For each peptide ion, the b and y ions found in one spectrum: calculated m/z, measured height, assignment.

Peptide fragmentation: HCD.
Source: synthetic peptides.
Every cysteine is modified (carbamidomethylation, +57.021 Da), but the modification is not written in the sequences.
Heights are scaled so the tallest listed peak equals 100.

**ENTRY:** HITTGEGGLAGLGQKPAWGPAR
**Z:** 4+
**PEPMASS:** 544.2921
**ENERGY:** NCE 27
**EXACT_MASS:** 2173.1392
175.119: 1 [y1]
200.619: 1 [y4 2+]
251.150: 3 [b2]
293.658: 1 [y5 2+]
320.158: 3 [b6 2+]
343.209: 3 [y3]
348.669: 9 [b7 2+]
352.198: 1 [b3]
377.180: 12 [b8 2+]
394.224: 4 [y11 3+]
400.230: 5 [y4]
413.232: 1 [y12 3+]
433.722: 14 [b9 2+]
436.911: 5 [y13 3+]
441.751: 5 [y8 2+]
453.246: 2 [b4]
469.241: 9 [b10 2+]
474.605: 1 [y14 3+]
497.751: 5 [b11 2+]
505.780: 3 [y9 2+]
510.267: 3 [b5]
534.291: 51 [y10 2+]
586.310: 4 [y5]
590.833: 18 [y11 2+]
611.320: 1 [b19 3+]
619.344: 100 [y12 2+]
639.310: 6 [b6]
643.671: 1 [b20 3+]
654.862: 65 [y13 2+]
657.347: 2 [y6]
696.331: 2 [b7]
711.404: 4 [y14 2+]
739.915: 3 [y15 2+]
753.353: 51 [b8]
768.426: 5 [y16 2+]
794.926: 1 [b17 2+]
866.437: 18 [b9]
882.494: 2 [y8]
937.474: 2 [b10]
994.495: 8 [b11]

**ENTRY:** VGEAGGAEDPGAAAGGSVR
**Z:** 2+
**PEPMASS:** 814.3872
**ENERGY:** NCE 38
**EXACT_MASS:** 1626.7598
157.097: 10 [b2]
175.119: 13 [y1]
286.140: 11 [b3]
357.177: 5 [b4]
475.262: 6 [y5]
546.299: 6 [y6]
617.337: 6 [y7]
688.374: 5 [y8]
745.395: 7 [y9]
842.448: 100 [y10]
957.475: 5 [y11]
1086.517: 6 [y12]
1214.576: 6 [y14]
1271.597: 8 [y15]
1342.635: 4 [y16]

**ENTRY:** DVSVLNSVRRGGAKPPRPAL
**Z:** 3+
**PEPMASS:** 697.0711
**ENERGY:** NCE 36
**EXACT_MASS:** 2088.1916
132.102: 21 [y1]
215.103: 100 [b2]
300.192: 43 [y3]
302.135: 72 [b3]
325.703: 16 [y6 2+]
401.203: 14 [b4]
560.341: 17 [y11 2+]
563.820: 20 [b10 2+]
592.331: 11 [b11 2+]
650.398: 78 [y6]
720.408: 39 [b14 2+]
788.463: 48 [y15 2+]
817.460: 24 [b16 2+]
845.005: 45 [y16 2+]
894.539: 17 [y17 2+]
938.055: 38 [y18 2+]
963.573: 19 [y10]

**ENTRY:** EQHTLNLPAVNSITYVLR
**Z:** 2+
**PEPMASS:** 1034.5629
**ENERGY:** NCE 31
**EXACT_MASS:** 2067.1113
175.119: 9 [y1]
395.167: 16 [b3]
496.215: 12 [b4]
651.382: 5 [y5]
723.342: 13 [b6]
836.426: 13 [b7]
851.499: 5 [y7]
965.541: 10 [y8]
1064.610: 8 [y9]
1232.700: 100 [y11]
1345.784: 18 [y12]
1459.827: 23 [y13]
1572.911: 15 [y14]
1673.958: 10 [y15]

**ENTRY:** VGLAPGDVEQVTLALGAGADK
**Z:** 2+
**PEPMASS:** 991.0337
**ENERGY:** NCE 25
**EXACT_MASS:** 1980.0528
147.113: 1 [y1]
262.140: 1 [y2]
270.181: 8 [b3]
333.177: 1 [y3]
341.218: 9 [b4]
390.198: 3 [y4]
438.271: 1 [b5]
461.235: 1 [y5]
495.293: 1 [b6]
518.257: 6 [y6]
610.320: 2 [b7]
631.341: 4 [y7]
702.378: 5 [y8]
709.388: 2 [b8]
815.462: 2 [y9]
820.928: 100 [y17 2+]
838.430: 1 [b9]
856.447: 19 [y18 2+]
912.989: 2 [y19 2+]
916.510: 7 [y10]
941.499: 1 [y20 2+]
966.489: 2 [b10]
1015.578: 3 [y11]
1065.557: 2 [b11]
1143.637: 4 [y12]
1166.605: 1 [b12]
1272.679: 6 [y13]
1279.689: 1 [b13]
1350.726: 1 [b14]
1371.748: 3 [y14]
1463.810: 2 [b15]
1486.775: 1 [y15]
1520.832: 1 [b16]
1543.796: 2 [y16]
1591.869: 1 [b17]
1640.849: 23 [y17]
1711.886: 1 [y18]

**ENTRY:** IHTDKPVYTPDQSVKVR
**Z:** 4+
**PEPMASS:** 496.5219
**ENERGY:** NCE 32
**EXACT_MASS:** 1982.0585
175.119: 8 [y1]
199.111: 1 [b5 3+]
201.645: 1 [y3 2+]
251.150: 46 [b2]
251.179: 2 [y4 2+]
274.187: 9 [y2]
294.695: 5 [y5 2+]
298.164: 1 [b5 2+]
310.179: 3 [y8 3+]
343.861: 1 [y9 3+]
346.690: 5 [b6 2+]
352.198: 5 [b3]
358.724: 13 [y6 2+]
396.224: 5 [b7 2+]
398.216: 3 [y10 3+]
402.282: 24 [y3]
416.238: 5 [y7 2+]
463.589: 11 [y12 3+]
464.764: 100 [y8 2+]
467.225: 5 [b4]
477.756: 2 [b8 2+]
501.351: 14 [y4]
506.288: 11 [y13 3+]
515.288: 31 [y9 2+]
528.280: 5 [b9 2+]
544.630: 1 [y14 3+]
578.312: 21 [y15 3+]
588.383: 19 [y5]
595.320: 6 [b5]
596.820: 20 [y10 2+]
623.999: 5 [y16 3+]
634.320: 4 [b11 2+]
646.354: 5 [y11 2+]
694.880: 18 [y12 2+]
698.349: 1 [b12 2+]
716.441: 10 [y6]
741.865: 1 [b13 2+]
758.928: 1 [y13 2+]
791.441: 2 [b7]
831.468: 7 [y7]
928.521: 26 [y8]
1029.569: 4 [y9]
1055.552: 1 [b9]
1192.632: 3 [y10]

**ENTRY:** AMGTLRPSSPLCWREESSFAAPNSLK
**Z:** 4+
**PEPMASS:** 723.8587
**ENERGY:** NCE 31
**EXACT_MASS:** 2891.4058
147.113: 9 [y1]
203.085: 9 [b2]
260.106: 2 [b3]
260.197: 4 [y2]
279.666: 5 [y5 2+]
347.229: 2 [y3]
461.272: 3 [y4]
558.325: 29 [y5]
629.362: 14 [y6]
700.399: 16 [y7]
807.066: 4 [y21 3+]
807.406: 5 [b14 2+]
811.402: 5 [y14 2+]
844.760: 4 [y22 3+]
878.443: 13 [y23 3+]
897.450: 100 [y24 3+]
901.456: 6 [b9]
936.448: 6 [b16 2+]
941.130: 8 [y25 3+]
979.964: 3 [b17 2+]
996.486: 6 [y17 2+]
1023.480: 10 [b18 2+]
1083.518: 6 [y19 2+]
1097.014: 5 [b19 2+]
1132.533: 7 [b20 2+]
1216.578: 5 [b22 2+]

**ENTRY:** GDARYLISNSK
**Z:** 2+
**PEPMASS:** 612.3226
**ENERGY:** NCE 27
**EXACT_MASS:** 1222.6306
147.113: 4 [y1]
173.056: 1 [b2]
234.145: 6 [y2]
244.093: 1 [b3]
338.674: 1 [b6 2+]
348.188: 2 [y3]
395.216: 1 [b7 2+]
400.194: 1 [b4]
435.220: 6 [y4]
438.732: 1 [b8 2+]
490.780: 1 [y8 2+]
495.754: 1 [b9 2+]
526.298: 100 [y9 2+]
539.270: 1 [b10 2+]
548.304: 2 [y5]
563.257: 1 [b5]
583.812: 1 [y10 2+]
661.388: 1 [y6]
676.341: 3 [b6]
789.425: 6 [b7]
824.451: 1 [y7]
876.457: 2 [b8]
990.500: 3 [b9]
1077.532: 2 [b10]

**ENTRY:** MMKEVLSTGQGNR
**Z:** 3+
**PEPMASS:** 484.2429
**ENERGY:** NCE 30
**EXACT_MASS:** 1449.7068
175.119: 7 [y1]
237.625: 4 [y4 2+]
263.088: 6 [b2]
266.135: 2 [y5 2+]
289.162: 3 [y2]
310.151: 2 [b5 2+]
316.659: 8 [y6 2+]
346.183: 52 [y3]
366.693: 2 [b6 2+]
391.183: 4 [b3]
410.209: 2 [b7 2+]
460.733: 1 [b8 2+]
474.242: 35 [y4]
520.226: 13 [b4]
531.263: 100 [y5]
594.820: 8 [y11 2+]
619.294: 38 [b5]
632.311: 47 [y6]
660.340: 6 [y12 2+]
719.343: 60 [y7]
732.378: 15 [b6]
819.410: 7 [b7]
832.427: 6 [y8]
920.458: 1 [b8]
931.496: 3 [y9]
1060.538: 3 [y10]

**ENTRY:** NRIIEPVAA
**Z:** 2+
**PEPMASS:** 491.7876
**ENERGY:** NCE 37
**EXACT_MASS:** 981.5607
161.092: 27 [y2]
249.163: 1 [b4 2+]
260.160: 1 [y3]
271.151: 5 [b2]
313.685: 7 [b5 2+]
357.213: 2 [y4]
362.211: 7 [b6 2+]
384.235: 9 [b3]
497.319: 17 [b4]
626.362: 100 [b5]
723.415: 9 [b6]
822.483: 23 [b7]
893.520: 1 [b8]